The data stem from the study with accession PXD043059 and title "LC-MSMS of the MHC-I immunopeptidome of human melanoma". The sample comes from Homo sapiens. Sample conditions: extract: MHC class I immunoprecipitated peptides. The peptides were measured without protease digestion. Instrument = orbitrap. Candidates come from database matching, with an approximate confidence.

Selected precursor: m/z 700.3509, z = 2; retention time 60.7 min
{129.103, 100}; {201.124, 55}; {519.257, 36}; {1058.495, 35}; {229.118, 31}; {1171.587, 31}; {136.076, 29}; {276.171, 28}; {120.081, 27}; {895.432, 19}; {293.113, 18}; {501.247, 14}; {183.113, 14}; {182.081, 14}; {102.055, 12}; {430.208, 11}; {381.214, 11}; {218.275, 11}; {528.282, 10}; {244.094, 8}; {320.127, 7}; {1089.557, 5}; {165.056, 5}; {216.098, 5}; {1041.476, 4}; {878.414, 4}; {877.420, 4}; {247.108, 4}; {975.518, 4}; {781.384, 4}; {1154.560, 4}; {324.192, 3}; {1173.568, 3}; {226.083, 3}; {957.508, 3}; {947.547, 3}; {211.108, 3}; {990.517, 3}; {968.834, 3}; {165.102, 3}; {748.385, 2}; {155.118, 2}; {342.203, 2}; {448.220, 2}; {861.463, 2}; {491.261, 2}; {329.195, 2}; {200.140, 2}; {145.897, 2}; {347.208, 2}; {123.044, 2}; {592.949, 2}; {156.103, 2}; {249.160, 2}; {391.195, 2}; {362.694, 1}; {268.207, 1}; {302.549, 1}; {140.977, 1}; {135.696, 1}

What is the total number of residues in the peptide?
The peptide has 11 residues.

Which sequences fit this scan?
1. EVLYNRSLNEY - 0.99

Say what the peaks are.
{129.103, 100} ?; {201.124, 55} a2; {519.257, 36} ?; {1058.495, 35} y8; {229.118, 31} b2; {1171.587, 31} y9; {136.076, 29} imm(Y); {276.171, 28} ?; {120.081, 27} ?; {895.432, 19} y7; {293.113, 18} y2-18; {501.247, 14} ?; {183.113, 14} ?; {182.081, 14} y1; {102.055, 12} a1; {430.208, 11} ?; {381.214, 11} ?; {218.275, 11} ?; {528.282, 10} ?; {244.094, 8} internal NE; {320.127, 7} ?; {1089.557, 5} b9; {165.056, 5} ?; {216.098, 5} internal NE-28; {1041.476, 4} y8-17; {878.414, 4} y7-17; {877.420, 4} y7-18; {247.108, 4} ?; {975.518, 4} b8; {781.384, 4} y6; {1154.560, 4} y9-17; {324.192, 3} b3-18; {1173.568, 3} ?; {226.083, 3} internal NE-18; {957.508, 3} b8-18; {947.547, 3} ?; {211.108, 3} b2-18; {990.517, 3} ?; {968.834, 3} ?; {165.102, 3} ?; {748.385, 2} ?; {155.118, 2} ?; {342.203, 2} b3; {448.220, 2} y7^2; {861.463, 2} ?; {491.261, 2} ?; {329.195, 2} ?; {200.140, 2} ?; {145.897, 2} ?; {347.208, 2} ?; {123.044, 2} ?; {592.949, 2} ?; {156.103, 2} ?; {249.160, 2} ?; {391.195, 2} y6^2; {362.694, 1} ?; {268.207, 1} ?; {302.549, 1} ?; {140.977, 1} ?; {135.696, 1} ?

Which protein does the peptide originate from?
Structural maintenance of chromosomes protein 6 (SMC6, Q96SB8), residues 364 to 374.

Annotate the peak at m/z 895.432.
m/z 895.432 is y7: the last 7 residues (NRSLNEY), charge 1+.